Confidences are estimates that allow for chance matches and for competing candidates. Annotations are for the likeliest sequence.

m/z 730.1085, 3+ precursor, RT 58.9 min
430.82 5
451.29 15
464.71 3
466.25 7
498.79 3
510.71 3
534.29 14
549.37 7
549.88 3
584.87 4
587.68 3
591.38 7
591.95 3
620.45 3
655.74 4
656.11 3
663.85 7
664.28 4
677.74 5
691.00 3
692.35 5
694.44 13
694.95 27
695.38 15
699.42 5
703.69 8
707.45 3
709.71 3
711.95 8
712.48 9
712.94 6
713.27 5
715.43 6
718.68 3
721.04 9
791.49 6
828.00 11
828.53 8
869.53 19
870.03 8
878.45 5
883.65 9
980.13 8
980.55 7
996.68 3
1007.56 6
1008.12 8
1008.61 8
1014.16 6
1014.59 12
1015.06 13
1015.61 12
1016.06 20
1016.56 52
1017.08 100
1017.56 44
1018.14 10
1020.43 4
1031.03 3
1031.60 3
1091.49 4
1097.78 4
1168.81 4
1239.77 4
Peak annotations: 451.29 is y1 | 883.65 is y2 | 996.68 is y3 | 1097.78 is y4 | 1168.81 is y5 | 1239.77 is y6 | 620.45 is y6^2 | 656.11 is y7^2 | 699.42 is y8^2 | 828.00 is y11^2 | 534.29 is b2 | 591.38 is b3 | 692.35 is b4 | 791.49 is b5 | 878.45 is b6 | 1020.43 is b8 | 1091.49 is b9 | 869.53 is b12^2
Peptide matches:
#1 [TMTpro]-NDGTVSAAATLK[TMTpro]K[TMTpro] - near certain
Formula: C77[13C]21H169N19[15N]6O29
From protein: Putative large secreted protein (KY5_1825, A0A291Q5T2)
Observed mass: 2187.304 Da

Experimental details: In terms of species, the sample is from Streptomyces formicae. The proteins underwent trypsin digestion. Acquired on Orbitrap Eclipse with CID. Fragment tolerance: 0.5 m/z.